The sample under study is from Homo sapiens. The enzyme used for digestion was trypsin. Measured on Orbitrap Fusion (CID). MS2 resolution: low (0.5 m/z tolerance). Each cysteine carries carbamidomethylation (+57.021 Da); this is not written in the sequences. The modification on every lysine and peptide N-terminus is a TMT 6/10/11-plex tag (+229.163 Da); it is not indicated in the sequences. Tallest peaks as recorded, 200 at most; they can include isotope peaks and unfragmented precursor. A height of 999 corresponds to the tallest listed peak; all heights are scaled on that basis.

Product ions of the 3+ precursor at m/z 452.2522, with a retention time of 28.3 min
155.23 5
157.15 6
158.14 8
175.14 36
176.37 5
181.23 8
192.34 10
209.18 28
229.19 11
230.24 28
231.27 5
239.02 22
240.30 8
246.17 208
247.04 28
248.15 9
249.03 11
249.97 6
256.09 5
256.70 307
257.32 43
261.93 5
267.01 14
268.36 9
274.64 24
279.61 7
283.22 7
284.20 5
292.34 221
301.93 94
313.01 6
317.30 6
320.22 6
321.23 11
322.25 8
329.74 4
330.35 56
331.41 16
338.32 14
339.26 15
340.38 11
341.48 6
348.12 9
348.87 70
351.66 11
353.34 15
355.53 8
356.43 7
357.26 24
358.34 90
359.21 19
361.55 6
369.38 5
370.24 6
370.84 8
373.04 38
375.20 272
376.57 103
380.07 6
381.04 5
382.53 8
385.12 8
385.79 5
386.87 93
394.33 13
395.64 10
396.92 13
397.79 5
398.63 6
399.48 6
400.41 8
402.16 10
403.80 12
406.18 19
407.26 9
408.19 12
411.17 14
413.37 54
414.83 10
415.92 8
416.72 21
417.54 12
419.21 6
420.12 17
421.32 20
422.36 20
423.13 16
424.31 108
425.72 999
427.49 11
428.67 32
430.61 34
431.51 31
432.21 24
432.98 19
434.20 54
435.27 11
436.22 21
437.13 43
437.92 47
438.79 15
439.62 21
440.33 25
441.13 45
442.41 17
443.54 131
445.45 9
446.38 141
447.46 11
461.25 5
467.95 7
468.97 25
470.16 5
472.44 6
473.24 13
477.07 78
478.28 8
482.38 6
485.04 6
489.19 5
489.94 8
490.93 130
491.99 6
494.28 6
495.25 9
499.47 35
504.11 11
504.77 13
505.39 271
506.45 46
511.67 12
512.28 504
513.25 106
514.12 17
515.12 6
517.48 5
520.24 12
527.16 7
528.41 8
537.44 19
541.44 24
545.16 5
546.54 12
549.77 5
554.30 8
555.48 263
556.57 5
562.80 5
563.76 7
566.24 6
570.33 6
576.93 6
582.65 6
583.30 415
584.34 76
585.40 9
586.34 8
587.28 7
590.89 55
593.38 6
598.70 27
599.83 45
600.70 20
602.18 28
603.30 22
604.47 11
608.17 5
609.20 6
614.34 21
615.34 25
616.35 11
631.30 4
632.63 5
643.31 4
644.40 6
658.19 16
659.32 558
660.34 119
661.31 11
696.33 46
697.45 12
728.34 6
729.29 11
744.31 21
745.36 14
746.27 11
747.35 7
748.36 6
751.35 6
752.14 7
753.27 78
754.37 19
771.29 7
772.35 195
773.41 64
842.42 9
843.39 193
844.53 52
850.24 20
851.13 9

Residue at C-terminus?
Arginine (R).

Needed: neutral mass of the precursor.
Applying (m/z − 1.00728) × 3 yields 1353.735 Da.

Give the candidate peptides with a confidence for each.
QFPGLAHEAR
P(correct): 0.99

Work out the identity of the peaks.
175.14: y1 +R; 246.17: y2 +A; 375.20: y3 +E; 512.28: y4 +H; 256.70: y4²⁺; 583.30: y5 +A; 292.34: y5²⁺; 696.33: y6 +L; 348.87: y6²⁺; 753.27: y7 +G; 425.72: y8²⁺ +P; 499.47: y9²⁺ +F; 358.34: b1 +Q; 505.39: b2 +F; 301.93: b3²⁺ +P; 659.32: b4 +G; 772.35: b5 +L; 386.87: b5²⁺; 843.39: b6 +A; 490.93: b7²⁺ +H; 555.48: b8²⁺ +E; 590.89: b9²⁺ +A; 446.38: p-H2O³⁺; 359.21: b1 iso1; 506.45: b2 iso1; 513.25: y4 iso1; 660.34: b4 iso1; 697.45: y6 iso1; 754.37: y7 iso1; 773.41: b5 iso1; 844.53: b6 iso1

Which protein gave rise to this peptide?
Protein O-linked-mannose beta-1,4-N-acetylglucosaminyltransferase 2 (POMGNT2, Q8NAT1), residues 181 to 190.

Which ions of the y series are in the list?
y1, y2, y3, y4, y5, y6, y7, y8 and y9.

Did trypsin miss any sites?
No site was missed.

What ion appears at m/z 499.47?
Assignment for m/z 499.47: y9²⁺, i.e. the last 9 residues (FPGLAHEAR), charge 2+.